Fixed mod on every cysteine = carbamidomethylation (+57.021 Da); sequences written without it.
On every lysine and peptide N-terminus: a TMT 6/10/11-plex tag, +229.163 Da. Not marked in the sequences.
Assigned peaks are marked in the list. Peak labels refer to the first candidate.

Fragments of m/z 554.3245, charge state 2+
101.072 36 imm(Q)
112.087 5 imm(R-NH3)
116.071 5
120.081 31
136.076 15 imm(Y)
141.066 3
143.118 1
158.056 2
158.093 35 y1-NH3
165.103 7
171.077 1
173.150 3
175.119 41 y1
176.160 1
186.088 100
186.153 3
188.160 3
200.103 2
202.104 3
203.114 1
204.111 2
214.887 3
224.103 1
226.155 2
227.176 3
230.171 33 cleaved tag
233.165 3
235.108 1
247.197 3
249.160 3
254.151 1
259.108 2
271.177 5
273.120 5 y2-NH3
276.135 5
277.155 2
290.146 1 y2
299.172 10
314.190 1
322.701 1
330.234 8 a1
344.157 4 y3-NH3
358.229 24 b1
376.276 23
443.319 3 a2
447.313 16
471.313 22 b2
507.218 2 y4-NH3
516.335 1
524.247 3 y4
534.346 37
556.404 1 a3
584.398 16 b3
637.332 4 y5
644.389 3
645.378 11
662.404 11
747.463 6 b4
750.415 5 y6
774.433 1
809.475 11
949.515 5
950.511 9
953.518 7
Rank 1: QILYADR, firm, 99%
PTMs: only the fixed ones | Elemental formula: C47[13C]4H83N12[15N]O14 | Calculated mass: 1106.6287 Da | Precursor error: +5.2 ppm | Explained intensity: 43% | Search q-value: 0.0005 | From protein: Myomesin-3 (Myom3, A2ABU4) | Location: 321-327 | Protein's organism: Mus musculus | Measured neutral mass: 1106.634 Da

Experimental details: organism=Mus musculus. Sample conditions: material: skeletal muscle. Digested with trypsin. Analysis was carried out on Q Exactive HF.